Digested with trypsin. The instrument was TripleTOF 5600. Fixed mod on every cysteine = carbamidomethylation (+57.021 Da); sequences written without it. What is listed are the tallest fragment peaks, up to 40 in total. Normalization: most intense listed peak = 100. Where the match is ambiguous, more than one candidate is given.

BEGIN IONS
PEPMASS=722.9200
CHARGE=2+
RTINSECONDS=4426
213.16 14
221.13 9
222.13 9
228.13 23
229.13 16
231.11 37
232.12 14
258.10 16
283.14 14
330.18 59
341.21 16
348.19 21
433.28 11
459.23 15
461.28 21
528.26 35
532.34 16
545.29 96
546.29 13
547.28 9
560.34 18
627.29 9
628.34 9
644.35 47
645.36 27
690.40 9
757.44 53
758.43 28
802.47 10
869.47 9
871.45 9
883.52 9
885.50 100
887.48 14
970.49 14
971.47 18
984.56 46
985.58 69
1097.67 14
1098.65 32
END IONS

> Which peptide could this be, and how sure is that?
* FTVLVQLVPCIR | 0.99

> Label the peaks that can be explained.
a2: 221.13
b2-H2O: 231.11
b3-H2O: 330.18
b3: 348.19
b4: 461.28
y4-NH3: 528.26
y4: 545.29
b5: 560.34
y5: 644.35
y6: 757.44
b8-NH3: 883.52
y7: 885.50
y8: 984.56
y9: 1097.67

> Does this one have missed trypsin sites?
None present.

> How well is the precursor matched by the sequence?
That is an error of -1.2 ppm, since the calculated m/z is 722.9209.

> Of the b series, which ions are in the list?
b3, b4 and b5.